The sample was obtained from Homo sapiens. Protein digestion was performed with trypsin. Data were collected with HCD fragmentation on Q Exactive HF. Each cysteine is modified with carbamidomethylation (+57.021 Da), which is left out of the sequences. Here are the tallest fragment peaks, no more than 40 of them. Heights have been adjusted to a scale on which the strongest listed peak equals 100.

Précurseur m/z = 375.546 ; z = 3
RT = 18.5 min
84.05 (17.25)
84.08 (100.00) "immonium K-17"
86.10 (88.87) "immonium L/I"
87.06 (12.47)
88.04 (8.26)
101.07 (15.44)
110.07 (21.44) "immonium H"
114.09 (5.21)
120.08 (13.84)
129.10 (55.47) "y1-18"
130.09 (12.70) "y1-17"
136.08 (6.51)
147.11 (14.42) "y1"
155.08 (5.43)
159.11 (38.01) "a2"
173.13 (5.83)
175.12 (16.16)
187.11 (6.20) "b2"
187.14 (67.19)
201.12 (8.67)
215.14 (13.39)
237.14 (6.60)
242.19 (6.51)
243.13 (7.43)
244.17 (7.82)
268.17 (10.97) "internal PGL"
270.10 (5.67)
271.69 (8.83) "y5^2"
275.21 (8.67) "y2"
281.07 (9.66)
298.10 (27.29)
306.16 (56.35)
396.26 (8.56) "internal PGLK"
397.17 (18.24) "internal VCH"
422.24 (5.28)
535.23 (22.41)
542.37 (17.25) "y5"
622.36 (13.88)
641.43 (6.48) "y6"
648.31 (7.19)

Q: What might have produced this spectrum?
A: SVCHVPGLKK - 0.99

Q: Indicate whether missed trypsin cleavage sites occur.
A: 1 skipped, after K9.